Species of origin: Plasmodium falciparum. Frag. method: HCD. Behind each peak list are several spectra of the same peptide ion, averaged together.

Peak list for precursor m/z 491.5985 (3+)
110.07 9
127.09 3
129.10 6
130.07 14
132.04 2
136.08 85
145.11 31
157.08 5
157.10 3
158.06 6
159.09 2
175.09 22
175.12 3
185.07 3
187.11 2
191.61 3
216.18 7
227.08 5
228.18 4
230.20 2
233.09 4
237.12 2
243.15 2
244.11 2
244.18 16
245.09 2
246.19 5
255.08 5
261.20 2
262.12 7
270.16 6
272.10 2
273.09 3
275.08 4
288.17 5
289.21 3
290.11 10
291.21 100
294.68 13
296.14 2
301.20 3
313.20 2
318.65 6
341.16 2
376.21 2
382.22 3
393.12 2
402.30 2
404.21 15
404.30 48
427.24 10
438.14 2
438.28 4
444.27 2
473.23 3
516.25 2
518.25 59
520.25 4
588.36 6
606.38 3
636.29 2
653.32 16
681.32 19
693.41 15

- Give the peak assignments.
  291.21  y1 +K(itraq4)
404.30  y2 +I
606.38  y3 +W(ox)
693.41  y4 +S
244.18  b1 +(itraq4)-V
404.21  b2 +C(cam)
518.25  b3 +N
681.32  b4 +Y
588.36  y3-H2O
216.18  a1
376.21  a2
653.32  a4
187.11  VS internal
262.12  SW(ox)-CO internal
272.10  SW(ox)-H2O internal
275.08  C(cam)N internal
290.11  SW(ox) internal
438.14  C(cam)NY internal
136.08  Imm-Y
159.09  Imm-W
145.11  tag ion

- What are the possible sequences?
  (itraq4)-VC(cam)NYVSW(ox)IK(itraq4)
Confidence: confident, 99%

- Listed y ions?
  y1, y2, y3 and y4.